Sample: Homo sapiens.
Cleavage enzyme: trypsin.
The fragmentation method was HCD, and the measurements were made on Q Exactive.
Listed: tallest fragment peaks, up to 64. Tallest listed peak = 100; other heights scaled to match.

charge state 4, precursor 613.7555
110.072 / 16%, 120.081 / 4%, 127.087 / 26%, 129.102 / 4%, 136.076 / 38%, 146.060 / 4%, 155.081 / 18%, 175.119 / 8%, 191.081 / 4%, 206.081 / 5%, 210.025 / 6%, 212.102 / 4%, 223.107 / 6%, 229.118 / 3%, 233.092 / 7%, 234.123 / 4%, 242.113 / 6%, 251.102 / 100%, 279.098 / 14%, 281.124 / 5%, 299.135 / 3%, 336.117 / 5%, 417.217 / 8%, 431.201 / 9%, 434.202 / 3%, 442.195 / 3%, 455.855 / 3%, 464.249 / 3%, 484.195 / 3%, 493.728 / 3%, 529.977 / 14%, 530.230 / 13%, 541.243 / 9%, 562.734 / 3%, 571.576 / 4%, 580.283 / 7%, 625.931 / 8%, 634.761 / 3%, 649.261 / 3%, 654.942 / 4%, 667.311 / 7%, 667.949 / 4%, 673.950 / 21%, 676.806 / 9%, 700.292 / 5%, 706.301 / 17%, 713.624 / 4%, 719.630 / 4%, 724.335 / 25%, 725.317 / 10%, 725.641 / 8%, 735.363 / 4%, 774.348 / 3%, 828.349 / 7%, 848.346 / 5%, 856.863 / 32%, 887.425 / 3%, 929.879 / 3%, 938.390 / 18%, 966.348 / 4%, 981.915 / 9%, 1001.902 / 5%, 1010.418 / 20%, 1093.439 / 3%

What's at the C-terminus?
Arginine, symbol R.

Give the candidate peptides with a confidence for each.
1. DYGPGSYGGMDRDYGHGSYGGQR (confidence 99%)

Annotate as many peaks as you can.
{"251.102": "a2", "136.076": "imm(Y)", "856.863": "y16++", "127.087": "GP-CO internal", "724.335": "y7", "673.950": "y19+++", "1010.418": "y19++", "155.081": "GP internal", "938.390": "y17++", "706.301": "y20+++", "110.072": "imm(H)", "279.098": "b2", "529.977": "y20++++", "530.230": "y20++++ 13C", "541.243": "y10++", "676.806": "y12++", "431.201": "y8++", "981.915": "y18++", "625.931": "y17+++", "175.119": "y1", "417.217": "y4", "580.283": "y5", "667.311": "y6", "828.349": "y15++", "242.113": "PGS internal", "848.346": "y16-NH3++", "1001.902": "y19-NH3++", "336.117": "b3", "571.576": "y16+++", "212.102": "GPG internal", "654.942": "y18+++", "299.135": "GPGS internal", "929.879": "y17-NH3++"}